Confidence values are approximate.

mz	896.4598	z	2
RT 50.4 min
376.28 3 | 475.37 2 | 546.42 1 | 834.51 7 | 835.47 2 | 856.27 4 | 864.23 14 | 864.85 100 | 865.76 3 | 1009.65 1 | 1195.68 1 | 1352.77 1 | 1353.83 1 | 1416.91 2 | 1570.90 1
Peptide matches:
#1 [TMT6plex]-M[Oxidation]GYWDANYAVK[TMT6plex]	90%
Modifications: a TMT 6/10/11-plex tag on the N-terminus, oxidation on M1 and a TMT 6/10/11-plex tag on K11
Chemical formula: C77[13C]8H124N16[15N]2O22S
Measured neutral mass: 1790.905 Da
Order not fixed by the main ion series: M1-Y3, W4-Y8
Ions assigned:
376.28 3 <y1> | 475.37 2 <y2> | 546.42 1 <y3> | 834.51 7 <?> | 835.47 2 <?> | 856.27 4 <?> | 864.23 14 <?> | 864.85 100 <?> | 865.76 3 <?> | 1009.65 1 <?> | 1195.68 1 <y8> | 1352.77 1 <?> | 1353.83 1 <?> | 1416.91 2 <?> | 1570.90 1 <?>

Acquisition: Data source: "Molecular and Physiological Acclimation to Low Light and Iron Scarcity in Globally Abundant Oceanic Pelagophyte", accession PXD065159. Organism: Pelagomonas calceolata. The study examines how the marine pelagophyte Pelagomonas calceolata acclimates to combined iron and light limitation. Cultures grown at high or low light and iron replete, deplete, or iron-resupplied were sampled at day and night for TMT-labelled proteomics, pooled into five TMT 10-plex sets with internal reference channels and fractionated by high-pH chromatography. The sample: strain: CCMP1756; material: cells; medium: Aquil synthetic seawater; mixed conditions: iron replete, deplete and resupply at high and low light, day and night, plus pooled reference; fraction: 9. Proteins were digested with trypsin. The measurements used LTQ Orbitrap Velos as the mass spectrometer and CID for fragmentation. MS2 resolution: low (0.5 m/z tolerance).